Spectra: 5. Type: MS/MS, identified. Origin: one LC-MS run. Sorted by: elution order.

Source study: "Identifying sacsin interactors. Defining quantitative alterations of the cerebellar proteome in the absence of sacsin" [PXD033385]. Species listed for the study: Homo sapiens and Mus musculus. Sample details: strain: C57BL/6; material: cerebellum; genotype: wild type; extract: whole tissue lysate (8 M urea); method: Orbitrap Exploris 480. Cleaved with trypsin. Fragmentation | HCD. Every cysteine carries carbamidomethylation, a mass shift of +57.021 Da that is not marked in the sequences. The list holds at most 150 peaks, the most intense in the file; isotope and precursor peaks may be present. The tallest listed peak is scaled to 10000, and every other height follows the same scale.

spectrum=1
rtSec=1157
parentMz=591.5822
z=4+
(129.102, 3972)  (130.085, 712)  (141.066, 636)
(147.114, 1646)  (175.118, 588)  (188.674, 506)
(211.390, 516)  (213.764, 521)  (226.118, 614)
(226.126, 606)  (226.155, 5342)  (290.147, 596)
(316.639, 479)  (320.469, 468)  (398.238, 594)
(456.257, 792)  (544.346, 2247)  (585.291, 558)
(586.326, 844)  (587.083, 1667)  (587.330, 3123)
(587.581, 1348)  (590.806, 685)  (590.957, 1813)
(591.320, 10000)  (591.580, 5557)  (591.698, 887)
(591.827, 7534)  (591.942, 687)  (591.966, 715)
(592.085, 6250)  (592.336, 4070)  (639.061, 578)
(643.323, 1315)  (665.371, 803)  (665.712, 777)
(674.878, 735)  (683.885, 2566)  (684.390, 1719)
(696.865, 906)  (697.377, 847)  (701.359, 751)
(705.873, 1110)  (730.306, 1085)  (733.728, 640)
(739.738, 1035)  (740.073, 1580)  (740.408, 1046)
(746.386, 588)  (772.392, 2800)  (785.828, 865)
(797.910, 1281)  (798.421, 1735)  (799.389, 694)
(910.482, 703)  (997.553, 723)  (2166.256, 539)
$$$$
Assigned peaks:
| m/z | ion |
|---|---|
| 129.102 | y1-H2O |
| 130.085 | y1-NH3 |
| 147.114 | y1 |
| 226.118 | internal PQ |
| 226.155 | internal PK |
| 398.238 | internal KPAT |
| 456.257 | y13+++ |
| 544.346 | y5 |
| 587.083 | precursor-H2O++++ |
| 587.330 | precursor-NH3++++ |
| 587.581 | precursor-NH3++++ M+1 |
| 591.580 | precursor++++ |
| 591.827 | precursor++++ M+1 |
| 665.371 | y19+++ |
| 674.878 | y13-H2O++ |
| 683.885 | y13++ |
| 684.390 | y13++ M+1 |
| 696.865 | b14-H2O++ |
| 701.359 | b7 |
| 705.873 | b14++ |
| 739.738 | b22+++ |
| 740.073 | b22+++ M+1 |
| 740.408 | b22+++ M+2 |
| 772.392 | b8 |
| 797.910 | b16++ |
| 910.482 | b18++ |
| 997.553 | b10 |
Best candidate: SGPKPFSAPKPQTSPSPKPATKK
P(correct): 0.90

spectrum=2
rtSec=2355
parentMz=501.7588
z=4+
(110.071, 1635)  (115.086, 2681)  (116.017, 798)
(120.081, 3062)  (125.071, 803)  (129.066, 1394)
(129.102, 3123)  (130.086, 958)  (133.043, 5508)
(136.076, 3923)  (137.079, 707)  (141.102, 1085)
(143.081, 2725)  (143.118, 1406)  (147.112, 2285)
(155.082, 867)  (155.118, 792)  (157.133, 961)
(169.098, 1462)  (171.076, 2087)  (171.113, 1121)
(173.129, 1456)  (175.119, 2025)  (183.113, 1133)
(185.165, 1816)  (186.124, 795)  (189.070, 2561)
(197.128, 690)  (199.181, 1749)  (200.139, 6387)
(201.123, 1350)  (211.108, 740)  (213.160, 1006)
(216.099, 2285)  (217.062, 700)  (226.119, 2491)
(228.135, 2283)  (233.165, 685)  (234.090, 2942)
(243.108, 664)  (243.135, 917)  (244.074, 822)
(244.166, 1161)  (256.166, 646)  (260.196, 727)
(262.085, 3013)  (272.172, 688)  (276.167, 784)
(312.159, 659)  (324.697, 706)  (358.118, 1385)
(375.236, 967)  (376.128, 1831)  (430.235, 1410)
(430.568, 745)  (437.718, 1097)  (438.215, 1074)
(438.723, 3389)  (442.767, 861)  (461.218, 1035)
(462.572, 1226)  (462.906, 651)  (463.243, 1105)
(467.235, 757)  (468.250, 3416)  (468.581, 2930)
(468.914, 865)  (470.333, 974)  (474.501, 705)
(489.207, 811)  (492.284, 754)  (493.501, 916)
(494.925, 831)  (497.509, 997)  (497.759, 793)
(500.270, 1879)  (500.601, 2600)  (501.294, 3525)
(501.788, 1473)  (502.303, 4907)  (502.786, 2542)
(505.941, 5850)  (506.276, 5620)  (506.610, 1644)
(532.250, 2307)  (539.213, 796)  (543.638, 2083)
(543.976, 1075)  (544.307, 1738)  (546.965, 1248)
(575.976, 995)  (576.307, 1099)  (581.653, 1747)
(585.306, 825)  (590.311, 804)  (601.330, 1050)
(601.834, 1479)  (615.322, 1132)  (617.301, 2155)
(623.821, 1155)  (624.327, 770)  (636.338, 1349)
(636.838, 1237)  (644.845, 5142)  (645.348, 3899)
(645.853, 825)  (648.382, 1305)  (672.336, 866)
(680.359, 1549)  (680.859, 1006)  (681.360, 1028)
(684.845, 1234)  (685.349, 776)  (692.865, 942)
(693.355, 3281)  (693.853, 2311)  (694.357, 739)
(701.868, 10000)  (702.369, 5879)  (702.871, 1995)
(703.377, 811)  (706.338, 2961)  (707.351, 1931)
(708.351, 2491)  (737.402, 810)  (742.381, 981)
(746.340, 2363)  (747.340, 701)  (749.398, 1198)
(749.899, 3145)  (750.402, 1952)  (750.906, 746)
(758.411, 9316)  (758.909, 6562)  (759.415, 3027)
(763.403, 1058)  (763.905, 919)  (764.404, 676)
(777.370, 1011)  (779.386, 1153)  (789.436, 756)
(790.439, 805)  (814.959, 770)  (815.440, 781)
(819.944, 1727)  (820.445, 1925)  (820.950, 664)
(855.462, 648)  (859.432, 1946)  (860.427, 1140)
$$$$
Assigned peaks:
| m/z | ion |
|---|---|
| 120.081 | imm F |
| 133.043 | a1 |
| 175.119 | y1 |
| 200.139 | internal NI-CO |
| 216.099 | internal TN |
| 228.135 | internal NI |
| 234.090 | a2 |
| 243.135 | internal EL |
| 244.074 | b2-H2O |
| 262.085 | b2 |
| 272.172 | y2 |
| 358.118 | b3-H2O |
| 376.128 | b3 |
| 430.235 | y11+++ |
| 430.568 | y11+++ M+1 |
| 442.767 | y7-NH3++ |
| 461.218 | a4 |
| 468.250 | y12+++ |
| 468.581 | y12+++ M+1 |
| 468.914 | y12+++ M+2 |
| 489.207 | b4 |
| 497.509 | precursor-NH3++++ |
| 497.759 | precursor-NH3++++ M+1 |
| 505.941 | y13+++ |
| 506.276 | y13+++ M+1 |
| 506.610 | y13+++ M+2 |
| 543.638 | y14+++ |
| 543.976 | y14+++ M+1 |
| 544.307 | y9++ |
| 581.653 | y15+++ |
| 601.330 | y10++ |
| 601.834 | y10++ M+1 |
| 636.338 | y11-NH3++ |
| 636.838 | y11-NH3++ M+1 |
| 644.845 | y11++ |
| 645.348 | y11++ M+1 |
| 645.853 | y11++ M+2 |
| 692.865 | y12-H2O++ |
| 693.355 | y12-NH3++ |
| 693.853 | y12-NH3++ M+1 |
| 694.357 | y12-NH3++ M+2 |
| 701.868 | y12++ |
| 702.369 | y12++ M+1 |
| 702.871 | y12++ M+2 |
| 703.377 | y12++ M+3 |
| 706.338 | b13-H2O++ |
| 749.398 | y13-H2O++ |
| 749.899 | y13-NH3++ |
| 750.402 | y13-NH3++ M+1 |
| 750.906 | y13-NH3++ M+2 |
| 758.411 | y13++ |
| 758.909 | y13++ M+1 |
| 759.415 | y13++ M+2 |
| 814.959 | y14++ |
Best candidate: CTNILNSNGELRGFRPR
P(correct): 0.99
Looks chimeric with: AGPAWM(+15.99)VTR/2 at m/z 502.75, with b2 129.066, b3 226.119, y2 276.167, y3 375.236, y5 708.351, y6 779.386

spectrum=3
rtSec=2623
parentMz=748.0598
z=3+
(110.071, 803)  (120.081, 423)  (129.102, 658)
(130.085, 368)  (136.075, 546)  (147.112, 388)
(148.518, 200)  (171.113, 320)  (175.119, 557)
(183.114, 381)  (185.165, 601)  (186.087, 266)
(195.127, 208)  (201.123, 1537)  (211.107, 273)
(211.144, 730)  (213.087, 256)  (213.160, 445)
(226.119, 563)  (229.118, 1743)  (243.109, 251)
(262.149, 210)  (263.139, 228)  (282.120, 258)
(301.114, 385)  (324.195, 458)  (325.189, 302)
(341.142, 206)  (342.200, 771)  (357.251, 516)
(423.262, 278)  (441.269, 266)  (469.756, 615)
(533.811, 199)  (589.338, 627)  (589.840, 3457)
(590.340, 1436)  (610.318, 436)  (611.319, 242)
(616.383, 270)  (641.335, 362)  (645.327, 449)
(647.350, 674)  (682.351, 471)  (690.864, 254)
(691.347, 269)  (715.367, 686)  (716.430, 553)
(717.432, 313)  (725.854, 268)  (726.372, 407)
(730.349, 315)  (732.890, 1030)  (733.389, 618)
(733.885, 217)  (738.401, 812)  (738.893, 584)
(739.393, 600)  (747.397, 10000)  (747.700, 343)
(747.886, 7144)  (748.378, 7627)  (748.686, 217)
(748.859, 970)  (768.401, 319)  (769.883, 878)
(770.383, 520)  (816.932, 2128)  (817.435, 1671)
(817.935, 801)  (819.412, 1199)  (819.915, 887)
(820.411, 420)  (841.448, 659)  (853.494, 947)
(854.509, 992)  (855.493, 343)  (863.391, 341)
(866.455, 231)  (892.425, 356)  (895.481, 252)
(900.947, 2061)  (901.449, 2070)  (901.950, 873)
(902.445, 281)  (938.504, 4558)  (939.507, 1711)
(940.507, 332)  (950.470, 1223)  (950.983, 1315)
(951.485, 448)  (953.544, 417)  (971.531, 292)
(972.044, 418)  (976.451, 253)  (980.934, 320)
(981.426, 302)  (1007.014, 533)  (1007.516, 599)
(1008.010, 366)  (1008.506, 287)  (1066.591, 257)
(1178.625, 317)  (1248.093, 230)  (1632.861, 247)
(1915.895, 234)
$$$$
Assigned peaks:
| m/z | ion |
|---|---|
| 129.102 | y1-H2O |
| 130.085 | y1-NH3 |
| 147.112 | y1 |
| 186.087 | b2 |
| 301.114 | b3 |
| 357.251 | y3 |
| 610.318 | b6 |
| 611.319 | b6 M+1 |
| 732.890 | y14++ |
| 733.389 | y14++ M+1 |
| 733.885 | y14++ M+2 |
| 768.401 | y15++ |
| 816.932 | y16++ |
| 817.435 | y16++ M+1 |
| 817.935 | y16++ M+2 |
| 866.455 | y17++ |
| 895.481 | y9 |
| 971.531 | y19++ |
| 1632.861 | y16 |
Best candidate: GQDPLVPAPTKDQGPTAPDPLK
P(correct): 0.90
Looks chimeric with: EVIVYVDDNQKPPVGEGLNR/3 at m/z 747.72, with y1 175.119, b2 229.118, b3 342.200, b4 441.269, y6 645.327, y8 841.448, y9 938.504

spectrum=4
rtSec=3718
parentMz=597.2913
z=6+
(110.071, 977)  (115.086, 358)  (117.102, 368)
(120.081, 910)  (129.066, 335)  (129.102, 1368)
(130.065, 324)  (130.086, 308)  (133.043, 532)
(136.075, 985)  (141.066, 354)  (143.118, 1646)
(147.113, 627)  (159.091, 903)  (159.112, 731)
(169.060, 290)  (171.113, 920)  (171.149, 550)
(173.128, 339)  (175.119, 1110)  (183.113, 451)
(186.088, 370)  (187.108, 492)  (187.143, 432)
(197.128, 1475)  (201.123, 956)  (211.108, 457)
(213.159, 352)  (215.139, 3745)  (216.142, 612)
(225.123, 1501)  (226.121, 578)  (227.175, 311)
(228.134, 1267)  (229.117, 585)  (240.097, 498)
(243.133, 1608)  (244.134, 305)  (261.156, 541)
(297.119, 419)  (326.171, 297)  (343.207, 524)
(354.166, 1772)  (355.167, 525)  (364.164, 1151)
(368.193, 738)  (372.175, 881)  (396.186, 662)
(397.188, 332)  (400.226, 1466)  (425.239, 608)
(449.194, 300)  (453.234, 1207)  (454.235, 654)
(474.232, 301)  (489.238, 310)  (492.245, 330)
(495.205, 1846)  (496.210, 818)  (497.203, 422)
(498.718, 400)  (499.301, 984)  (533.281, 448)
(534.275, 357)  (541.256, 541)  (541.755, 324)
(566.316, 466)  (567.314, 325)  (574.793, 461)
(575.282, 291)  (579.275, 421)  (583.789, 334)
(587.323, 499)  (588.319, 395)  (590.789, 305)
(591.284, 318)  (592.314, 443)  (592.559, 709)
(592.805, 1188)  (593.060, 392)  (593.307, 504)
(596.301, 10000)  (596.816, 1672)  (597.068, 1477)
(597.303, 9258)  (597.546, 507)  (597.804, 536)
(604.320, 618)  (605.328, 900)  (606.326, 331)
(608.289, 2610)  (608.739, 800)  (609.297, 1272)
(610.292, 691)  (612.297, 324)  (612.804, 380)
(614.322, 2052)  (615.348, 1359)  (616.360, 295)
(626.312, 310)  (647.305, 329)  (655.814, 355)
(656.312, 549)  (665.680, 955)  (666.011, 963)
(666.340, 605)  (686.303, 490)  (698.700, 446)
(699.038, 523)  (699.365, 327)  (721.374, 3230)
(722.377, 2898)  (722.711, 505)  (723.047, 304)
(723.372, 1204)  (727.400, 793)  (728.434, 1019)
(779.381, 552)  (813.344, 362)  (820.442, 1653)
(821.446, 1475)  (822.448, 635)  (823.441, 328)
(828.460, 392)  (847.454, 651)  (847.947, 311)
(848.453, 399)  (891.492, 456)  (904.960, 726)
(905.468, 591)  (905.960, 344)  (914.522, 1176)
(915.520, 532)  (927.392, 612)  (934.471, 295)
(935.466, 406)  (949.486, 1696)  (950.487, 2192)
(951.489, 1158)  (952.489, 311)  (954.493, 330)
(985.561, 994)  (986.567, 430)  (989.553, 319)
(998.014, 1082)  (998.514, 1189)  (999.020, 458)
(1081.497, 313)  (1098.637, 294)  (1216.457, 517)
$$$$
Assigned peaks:
| m/z | ion |
|---|---|
| 110.071 | imm H |
| 120.081 | imm F |
| 129.102 | y1-H2O |
| 130.086 | y1-NH3 |
| 133.043 | imm C(cam) |
| 147.113 | y1 |
| 159.091 | imm W |
| 169.060 | b2-NH3 |
| 186.088 | b2 |
| 297.119 | b3-H2O |
| 608.739 | b10++ |
| 615.348 | y5 |
| 665.680 | y17+++ |
| 666.011 | y17+++ M+1 |
| 666.340 | y17+++ M+2 |
| 698.700 | y18+++ |
| 699.038 | y18+++ M+1 |
| 728.434 | y6 |
| 813.344 | b7 |
| 847.454 | y14++ |
| 904.960 | y15++ |
| 905.468 | y15++ M+1 |
| 914.522 | y7 |
| 915.520 | y7 M+1 |
| 927.392 | b8 |
| 954.493 | y16++ |
| 985.561 | y8 |
| 986.567 | y8 M+1 |
| 998.014 | y17++ |
| 998.514 | y17++ M+1 |
| 999.020 | y17++ M+2 |
| 1098.637 | y9 |
| 1216.457 | b10 |
Best candidate: ANEFHDVNCEVVAVSVDSHFSHLAWINTPRK
P(correct): 0.90

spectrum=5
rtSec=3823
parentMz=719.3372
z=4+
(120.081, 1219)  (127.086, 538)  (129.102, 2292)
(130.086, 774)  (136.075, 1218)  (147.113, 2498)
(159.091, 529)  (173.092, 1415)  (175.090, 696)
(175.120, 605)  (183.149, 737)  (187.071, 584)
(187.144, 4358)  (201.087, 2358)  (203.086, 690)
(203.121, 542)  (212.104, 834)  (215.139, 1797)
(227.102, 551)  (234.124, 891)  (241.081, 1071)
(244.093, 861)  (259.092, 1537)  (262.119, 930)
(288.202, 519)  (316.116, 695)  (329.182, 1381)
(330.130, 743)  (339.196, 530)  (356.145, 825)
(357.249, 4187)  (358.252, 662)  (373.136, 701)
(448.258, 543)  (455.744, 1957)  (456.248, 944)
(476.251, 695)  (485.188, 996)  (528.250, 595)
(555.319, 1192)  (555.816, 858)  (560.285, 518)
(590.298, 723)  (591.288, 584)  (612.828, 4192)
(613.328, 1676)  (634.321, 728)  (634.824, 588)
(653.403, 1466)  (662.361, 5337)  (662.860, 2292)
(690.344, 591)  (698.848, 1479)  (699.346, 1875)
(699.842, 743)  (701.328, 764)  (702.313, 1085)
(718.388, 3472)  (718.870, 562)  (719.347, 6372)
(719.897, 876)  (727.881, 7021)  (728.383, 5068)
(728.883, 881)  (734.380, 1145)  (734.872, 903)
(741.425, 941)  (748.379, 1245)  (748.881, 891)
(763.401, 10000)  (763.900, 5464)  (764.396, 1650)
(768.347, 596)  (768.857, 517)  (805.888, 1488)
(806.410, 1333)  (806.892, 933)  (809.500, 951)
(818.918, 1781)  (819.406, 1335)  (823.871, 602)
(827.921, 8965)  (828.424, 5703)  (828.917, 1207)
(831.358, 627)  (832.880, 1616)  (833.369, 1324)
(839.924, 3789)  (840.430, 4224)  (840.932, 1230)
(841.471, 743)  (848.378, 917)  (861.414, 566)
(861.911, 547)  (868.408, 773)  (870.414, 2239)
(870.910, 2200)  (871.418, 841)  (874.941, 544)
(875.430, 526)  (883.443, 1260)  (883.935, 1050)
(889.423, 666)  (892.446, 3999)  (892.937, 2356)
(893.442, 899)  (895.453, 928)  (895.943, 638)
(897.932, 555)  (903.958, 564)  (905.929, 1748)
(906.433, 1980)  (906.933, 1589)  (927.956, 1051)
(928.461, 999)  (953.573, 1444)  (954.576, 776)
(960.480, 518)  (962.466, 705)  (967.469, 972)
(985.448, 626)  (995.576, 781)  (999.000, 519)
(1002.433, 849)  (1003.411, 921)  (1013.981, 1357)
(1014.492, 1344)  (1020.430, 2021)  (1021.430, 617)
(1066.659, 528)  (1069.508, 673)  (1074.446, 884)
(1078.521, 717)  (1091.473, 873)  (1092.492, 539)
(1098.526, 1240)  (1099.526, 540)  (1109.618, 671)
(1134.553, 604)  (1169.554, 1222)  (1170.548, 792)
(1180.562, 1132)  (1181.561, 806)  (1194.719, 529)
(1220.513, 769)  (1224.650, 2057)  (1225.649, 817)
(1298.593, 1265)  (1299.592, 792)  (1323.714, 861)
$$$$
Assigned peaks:
| m/z | ion |
|---|---|
| 120.081 | imm F |
| 129.102 | y1-H2O |
| 130.086 | y1-NH3 |
| 147.113 | y1 |
| 159.091 | imm W |
| 173.092 | internal AE-CO |
| 175.090 | internal AM-CO |
| 187.071 | internal EG |
| 187.144 | a2 |
| 201.087 | internal AE |
| 203.086 | internal AM |
| 215.139 | b2 |
| 234.124 | internal NF-CO |
| 241.081 | internal EE-H2O |
| 244.093 | internal NE |
| 259.092 | internal EE |
| 262.119 | internal NF |
| 316.116 | internal EEG |
| 329.182 | b3 |
| 330.130 | internal AEE |
| 357.249 | y3 |
| 358.252 | y3 M+1 |
| 373.136 | internal NEE |
| 448.258 | a4 |
| 476.251 | b4 |
| 555.319 | y9++ |
| 555.816 | y9++ M+1 |
| 590.298 | b5 |
| 612.828 | y10++ |
| 613.328 | y10++ M+1 |
| 653.403 | y6 |
| 662.361 | y11++ |
| 662.860 | y11++ M+1 |
| 701.328 | b6-H2O |
| 702.313 | b6-NH3 |
| 727.881 | y12++ |
| 728.383 | y12++ M+1 |
| 728.883 | y12++ M+2 |
| 763.401 | y13++ |
| 763.900 | y13++ M+1 |
| 764.396 | y13++ M+2 |
| 809.500 | y7 |
| 818.918 | y14-H2O++ |
| 819.406 | y14-NH3++ |
| 827.921 | y14++ |
| 828.424 | y14++ M+1 |
| 831.358 | b7-NH3 |
| 848.378 | b7 |
| 883.443 | y15-H2O++ |
| 892.446 | y15++ |
| 927.956 | y16++ |
| 928.461 | y16++ M+1 |
| 995.576 | y8 |
| 1003.411 | b9-NH3 |
| 1013.981 | y18++ |
| 1020.430 | b9 |
| 1021.430 | b9 M+1 |
| 1069.508 | y19-H2O++ |
| 1074.446 | b10-NH3 |
| 1078.521 | y19++ |
| 1091.473 | b10 |
| 1109.618 | y9 |
| 1220.513 | b11 |
| 1224.650 | y10 |
| 1225.649 | y10 M+1 |
| 1323.714 | y11 |
Best candidate: TLNFNEEGDAEEAMVDNWRPAQPLK
P(correct): 0.99